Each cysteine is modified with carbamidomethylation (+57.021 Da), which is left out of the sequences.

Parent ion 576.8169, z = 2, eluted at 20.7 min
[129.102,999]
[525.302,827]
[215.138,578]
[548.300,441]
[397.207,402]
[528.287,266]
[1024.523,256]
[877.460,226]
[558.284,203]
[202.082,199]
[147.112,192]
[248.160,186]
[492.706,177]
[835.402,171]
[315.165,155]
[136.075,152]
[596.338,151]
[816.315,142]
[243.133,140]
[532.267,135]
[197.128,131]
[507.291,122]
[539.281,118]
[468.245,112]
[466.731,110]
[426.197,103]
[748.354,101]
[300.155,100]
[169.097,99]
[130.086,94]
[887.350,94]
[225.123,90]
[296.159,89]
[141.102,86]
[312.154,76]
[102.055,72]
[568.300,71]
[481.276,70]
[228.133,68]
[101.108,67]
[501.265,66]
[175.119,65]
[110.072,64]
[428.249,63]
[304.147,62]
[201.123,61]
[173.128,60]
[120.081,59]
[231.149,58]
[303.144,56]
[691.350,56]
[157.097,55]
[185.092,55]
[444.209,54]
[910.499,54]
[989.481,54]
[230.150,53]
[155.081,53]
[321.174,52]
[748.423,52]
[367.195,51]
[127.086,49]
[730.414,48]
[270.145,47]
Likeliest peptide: KFESINSVTK [0.99]
Formula: C51H85N13O17
Explained intensity: 31%
Bonds covered: 6 of 9
Source protein: Actin-related protein 3 (LOC116306201, A0A6P8J1Y2)
Position in protein: 255-264
Observed mass: 1151.619 Da
Order not shown by the fragments: S4-I5, N6-V8
Peak annotations: [(147.112, "y_1"), (248.160, "y_2"), (548.300, "y_5"), (748.423, "y_7"), (877.460, "y_8"), (1024.523, "y_9"), (129.102, "y_1-H2O"), (130.086, "y_1-NH3"), (230.150, "y_2-H2O"), (730.414, "y_7-H2O"), (989.481, "b_9-NH3"), (101.108, "a_1"), (568.300, "precursor-NH3^2"), (102.055, "E immonium"), (120.081, "F immonium")]

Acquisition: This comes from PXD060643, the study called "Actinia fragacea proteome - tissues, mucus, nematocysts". Species: Actinia fragacea. Conditions of this sample: material: nematocysts; extract: SDT buffer protein extract, trypsin digest. Protease for the digest: trypsin. For these measurements the instrument was Q Exactive HF.